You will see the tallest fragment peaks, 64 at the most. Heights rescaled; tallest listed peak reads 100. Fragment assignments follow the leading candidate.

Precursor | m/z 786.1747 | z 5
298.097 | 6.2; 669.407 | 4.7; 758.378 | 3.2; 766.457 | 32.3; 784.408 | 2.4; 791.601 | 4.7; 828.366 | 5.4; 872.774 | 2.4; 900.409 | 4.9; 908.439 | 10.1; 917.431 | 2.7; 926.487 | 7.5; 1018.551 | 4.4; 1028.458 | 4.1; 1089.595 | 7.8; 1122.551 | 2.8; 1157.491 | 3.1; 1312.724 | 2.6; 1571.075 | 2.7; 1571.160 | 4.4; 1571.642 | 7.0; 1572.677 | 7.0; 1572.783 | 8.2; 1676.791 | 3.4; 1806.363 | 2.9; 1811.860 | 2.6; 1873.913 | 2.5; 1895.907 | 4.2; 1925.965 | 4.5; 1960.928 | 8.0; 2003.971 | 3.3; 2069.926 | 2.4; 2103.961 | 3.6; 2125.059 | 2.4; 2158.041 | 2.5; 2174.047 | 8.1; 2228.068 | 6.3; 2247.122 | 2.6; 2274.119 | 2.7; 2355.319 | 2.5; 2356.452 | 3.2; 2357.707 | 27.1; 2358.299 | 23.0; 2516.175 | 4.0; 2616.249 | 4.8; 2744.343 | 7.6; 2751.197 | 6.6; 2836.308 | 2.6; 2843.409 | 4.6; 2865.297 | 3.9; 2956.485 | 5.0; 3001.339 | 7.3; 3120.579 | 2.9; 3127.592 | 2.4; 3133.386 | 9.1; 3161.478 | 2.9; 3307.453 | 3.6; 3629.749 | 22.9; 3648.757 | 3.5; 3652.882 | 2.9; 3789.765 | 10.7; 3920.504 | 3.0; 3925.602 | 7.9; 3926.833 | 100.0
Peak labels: 298.097 is b2, 669.407 is y6, 758.378 is y19³⁺, 766.457 is y7, 926.487 is y8, 1572.677 is b26-NH3²⁺, 1676.791 is y14, 1806.363 is y31-H2O²⁺, 1960.928 is y16, 2103.961 is b18, 2616.249 is y22, 2744.343 is y23, 2751.197 is b23, 2843.409 is y24, 2956.485 is y25, 3001.339 is b25, 3629.749 is y31, 3789.765 is y32, 3926.833 is p
Rank 1: HC[Carbamidomethyl]PEC[Carbamidomethyl]GTELVKVEDQAIHFC[Carbamidomethyl]PNELHC[Carbamidomethyl]PPQVIGR (probable)
Modifications: carbamidomethylation on C2, carbamidomethylation on C5, carbamidomethylation on C20 and carbamidomethylation on C26 | Theoretical neutral mass: 3925.8121 Da | Share of listed intensity explained: 52% | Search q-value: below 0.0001 | Protein's organism: Chryseobacterium nematophagum | Observed mass: 3925.837 Da

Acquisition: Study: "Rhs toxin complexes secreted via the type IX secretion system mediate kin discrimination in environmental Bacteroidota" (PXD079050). Material from Chryseobacterium nematophagum was analysed. The sample: material: culture supernatant (secreted proteins); time: overnight culture; extract: TCA precipitation. Protease: trypsin. Tandem mass spectra were obtained on timsTOF HT.